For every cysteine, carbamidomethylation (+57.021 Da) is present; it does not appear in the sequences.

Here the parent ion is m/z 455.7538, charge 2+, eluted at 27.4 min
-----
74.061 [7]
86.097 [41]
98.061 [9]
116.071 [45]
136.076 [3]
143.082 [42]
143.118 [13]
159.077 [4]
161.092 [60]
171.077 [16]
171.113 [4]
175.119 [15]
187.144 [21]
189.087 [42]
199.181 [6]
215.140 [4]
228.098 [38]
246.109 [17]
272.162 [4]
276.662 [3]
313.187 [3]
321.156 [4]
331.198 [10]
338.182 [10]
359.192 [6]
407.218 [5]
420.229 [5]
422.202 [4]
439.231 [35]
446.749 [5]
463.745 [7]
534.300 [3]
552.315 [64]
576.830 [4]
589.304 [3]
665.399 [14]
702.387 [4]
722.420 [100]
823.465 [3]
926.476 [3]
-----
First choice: STGLLTYR
Match confidence: 0.99
Modified residues: none | Formula: C40H67N11O13 | Theoretical neutral mass: 909.4920 Da | Explained intensity: 80% | Backbone bonds with an ion: 7 of 7 | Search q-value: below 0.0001 | Protein: Porin OmpC (ompC, A0A6L9JEQ6) | Taxon: Photorhabdus laumondii | Observed mass: 909.493 Da | Residues the ladder does not order: none
Labelled peaks:
-----
74.061 [7] = immonium T
86.097 [41] = immonium L/I
98.061 [9] = ?
116.071 [45] = ?
136.076 [3] = immonium Y
143.082 [42] = ?
143.118 [13] = int GL-CO
159.077 [4] = int TG
161.092 [60] = a2
171.077 [16] = b2-H2O
171.113 [4] = int GL
175.119 [15] = y1
187.144 [21] = int LT-CO
189.087 [42] = b2
199.181 [6] = ?
215.140 [4] = int LT
228.098 [38] = b3-H2O
246.109 [17] = b3
272.162 [4] = int TGL
276.662 [3] = y4++
313.187 [3] = ?
321.156 [4] = y2-NH3
331.198 [10] = a4
338.182 [10] = y2
359.192 [6] = b4
407.218 [5] = ?
420.229 [5] = ?
422.202 [4] = y3-NH3
439.231 [35] = y3
446.749 [5] = precursor-H2O++
463.745 [7] = ?
534.300 [3] = y4-H2O
552.315 [64] = y4
576.830 [4] = ?
589.304 [3] = ?
665.399 [14] = y5
702.387 [4] = ?
722.420 [100] = y6
823.465 [3] = y7
926.476 [3] = ?
-----

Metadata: The sample originates from Photorhabdus laumondii. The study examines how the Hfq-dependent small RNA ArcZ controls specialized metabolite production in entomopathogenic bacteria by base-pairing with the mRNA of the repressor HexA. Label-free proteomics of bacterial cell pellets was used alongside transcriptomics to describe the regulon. Protein digestion was performed with trypsin. MS instrument: Q Exactive.